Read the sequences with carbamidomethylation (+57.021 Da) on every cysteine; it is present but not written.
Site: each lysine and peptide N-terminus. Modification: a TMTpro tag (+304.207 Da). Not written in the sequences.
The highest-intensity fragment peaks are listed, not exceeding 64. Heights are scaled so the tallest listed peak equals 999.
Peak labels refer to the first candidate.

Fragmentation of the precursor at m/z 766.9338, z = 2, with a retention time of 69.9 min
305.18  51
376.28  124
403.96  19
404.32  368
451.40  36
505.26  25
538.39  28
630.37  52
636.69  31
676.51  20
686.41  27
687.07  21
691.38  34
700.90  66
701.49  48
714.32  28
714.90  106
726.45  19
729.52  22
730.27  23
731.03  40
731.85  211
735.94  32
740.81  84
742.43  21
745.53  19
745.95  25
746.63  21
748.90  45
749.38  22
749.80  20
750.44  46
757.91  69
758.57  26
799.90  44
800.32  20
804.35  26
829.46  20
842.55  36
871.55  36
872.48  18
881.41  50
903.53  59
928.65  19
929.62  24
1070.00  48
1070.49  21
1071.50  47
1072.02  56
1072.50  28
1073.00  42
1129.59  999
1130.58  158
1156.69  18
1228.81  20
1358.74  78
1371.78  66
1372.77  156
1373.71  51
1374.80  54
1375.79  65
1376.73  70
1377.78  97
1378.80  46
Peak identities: 505.26 = y5 | 691.38 = y7 +SV | 804.35 = y8 +I | 903.53 = y9 +V | 1129.59 = y11 +PE | 404.32 = b1 +V | 630.37 = b3 +PE | 729.52 = b4 +V | 842.55 = b5 +I | 929.62 = b6 +S | 1156.69 = b9 +VGA | 1358.74 = b11 +SD | 376.28 = a1 | 701.49 = a4 | 757.91 = parent-H2O 2+ | 1130.58 = y11 13C
Rank 1: VPEVISVGASDR
Match confidence: 0.99
Could also be: none
Modified residues: only the fixed ones | Monoisotopic mass: 1531.8531 Da | Explained intensity: 50% | Bond coverage: 8 of 11 | Source protein: Alkaline serine exoprotease A (KY5_0516c, A0A291Q224) | Position in protein: 306-317 | Organism: Streptomyces formicae | Observed mass: 1531.853 Da

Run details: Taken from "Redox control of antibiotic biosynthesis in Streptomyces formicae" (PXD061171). The analysed material came from Streptomyces formicae. Experimental condition: material: whole-cell biomass; medium: SFM agar; time: 5 days growth. The digesting enzyme was trypsin. Recorded with CID fragmentation (instrument: Orbitrap Eclipse). MS2 resolution: low (0.5 m/z tolerance).